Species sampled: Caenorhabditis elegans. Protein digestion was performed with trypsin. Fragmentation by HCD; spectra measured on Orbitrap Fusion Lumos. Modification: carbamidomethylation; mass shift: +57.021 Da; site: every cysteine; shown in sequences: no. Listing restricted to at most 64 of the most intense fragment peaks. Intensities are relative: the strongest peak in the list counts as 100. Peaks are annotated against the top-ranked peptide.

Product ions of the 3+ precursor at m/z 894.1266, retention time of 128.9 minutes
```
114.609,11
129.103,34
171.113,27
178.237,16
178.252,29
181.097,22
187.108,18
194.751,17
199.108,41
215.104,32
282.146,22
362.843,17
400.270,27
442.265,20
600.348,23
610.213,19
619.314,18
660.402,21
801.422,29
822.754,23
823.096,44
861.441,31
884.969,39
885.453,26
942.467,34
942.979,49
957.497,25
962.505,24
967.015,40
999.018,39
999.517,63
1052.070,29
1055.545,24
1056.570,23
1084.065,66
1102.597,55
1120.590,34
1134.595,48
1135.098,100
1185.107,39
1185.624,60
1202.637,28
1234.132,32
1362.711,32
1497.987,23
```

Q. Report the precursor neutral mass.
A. Neutral mass: 2679.358 Da; formula: (m/z − 1.00728) × 3.

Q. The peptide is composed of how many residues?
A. 23 amino acid residues.

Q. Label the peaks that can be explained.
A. y3 at 400.27; y9 at 1120.59; y11 at 1362.71; y14(2+) at 884.97; y15(2+) at 942.47; y16(2+) at 999.02; y17(2+) at 1055.55; y18(2+) at 1084.07; y19(2+) at 1134.60; y20(2+) at 1185.11; b2 at 215.10; y1-H2O at 129.10; y16-CH4SO(2+) at 967.02; y18-CH4SO(2+) at 1052.07; y19-CH4SO(2+) at 1102.60; a2 at 187.11; y16(2+) iso1 at 999.52; y19(2+) iso1 at 1135.10

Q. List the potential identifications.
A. VDPTTGLIDYDKLEQNAM[Oxidation]LFRPK
How sure: secure, 99%
Other candidates: none close

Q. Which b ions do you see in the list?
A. b2.

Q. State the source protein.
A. Serine hydroxymethyltransferase (mel-32, P50432), residues 200 to 222.

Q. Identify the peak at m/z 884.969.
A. The ion y14(2+) gives the peak at m/z 884.969; it corresponds to the last 14 residues (YDKLEQNAMLFRPK), charge 2+.

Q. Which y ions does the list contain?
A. y3, y9, y11, y14, y15, y16, y17, y18, y19 and y20.